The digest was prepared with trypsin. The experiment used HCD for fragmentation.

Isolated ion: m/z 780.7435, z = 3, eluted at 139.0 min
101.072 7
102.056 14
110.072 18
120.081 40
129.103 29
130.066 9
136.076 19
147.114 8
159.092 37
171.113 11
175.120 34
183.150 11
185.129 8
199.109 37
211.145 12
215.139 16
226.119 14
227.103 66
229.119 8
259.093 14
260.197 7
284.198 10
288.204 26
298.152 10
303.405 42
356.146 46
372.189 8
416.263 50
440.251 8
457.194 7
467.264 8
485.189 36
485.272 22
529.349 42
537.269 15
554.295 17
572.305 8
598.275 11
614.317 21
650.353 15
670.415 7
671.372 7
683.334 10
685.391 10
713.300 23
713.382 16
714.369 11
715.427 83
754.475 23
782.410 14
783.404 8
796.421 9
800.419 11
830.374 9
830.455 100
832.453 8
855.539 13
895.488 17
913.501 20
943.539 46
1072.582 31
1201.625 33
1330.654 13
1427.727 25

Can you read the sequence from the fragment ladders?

With m/z 780.7435 and charge 3+, the precursor has a neutral mass of 2339.209 Da.

The y-ion series, read from the C-terminus, with a start of 19.018 (water plus a proton):
y1 175.120: +156.102 = R
y2 288.204: +113.084 = L/I
y3 416.263: +128.059 = Q
y4 529.349: +113.086 = L/I
y5 715.427: +186.078 = W
y6 830.455: +115.028 = D
y7 943.539: +113.084 = L/I
y8 1072.582: +129.043 = E
y9 1201.625: +129.043 = E
y11 1427.727: +226.102 = possibly E + P
Interval from the last y ion to the full peptide (MH+): 912.49 = a gap, left open

b series, N-terminal residue first, counted from a proton (1.007):
b ion 372.189: +371.182 = a gap, left open
b ion 485.272: +113.083 = L/I
b ion 614.317: +129.045 = E
b ion 713.382: +99.065 = V
b ion 800.419: +87.037 = S
b ion 913.501: +113.082 = L/I

So far the sequence reads <gap 371.182>LEVSL<gap 226.102>EELDWLQLR, with masses in place of the unread parts. L is written for L/I.

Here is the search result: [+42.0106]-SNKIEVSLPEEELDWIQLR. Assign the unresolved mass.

371.182 Da is [+42.0106]-SNK, whose residues add up to 371.180.
226.102 Da is PE, whose residues add up to 226.095.
The whole peptide comes to 2339.201 Da, against 2339.209 measured.

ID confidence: high
Annotation: 175.120: y1 +R, 288.204: y2 +L, 416.263: y3 +Q, 529.349: y4 +I, 715.427: y5 +W, 830.455: y6 +D, 943.539: y7 +L, 1072.582: y8 +E, 1201.625: y9 +E, 1427.727: y11 +PE, 714.369: y11++, 372.189: b3 +[+42.0106]-SNK, 485.272: b4 +I, 614.317: b5 +E, 713.382: b6 +V, 800.419: b7 +S, 913.501: b8 +L, 467.264: b4-H2O, 782.410: b7-H2O, 895.488: b8-H2O, 102.056: a1, 685.391: a6, 183.150: internal LP-CO, 199.109: internal PE-CO, 211.145: internal LP, 227.103: internal PE, 229.119: internal EV, 259.093: internal EE, 356.146: internal PEE, 485.189: internal PEEE, 598.275: internal PEEEL, 713.300: internal PEEELD, 101.072: imm. Q, 159.092: imm. W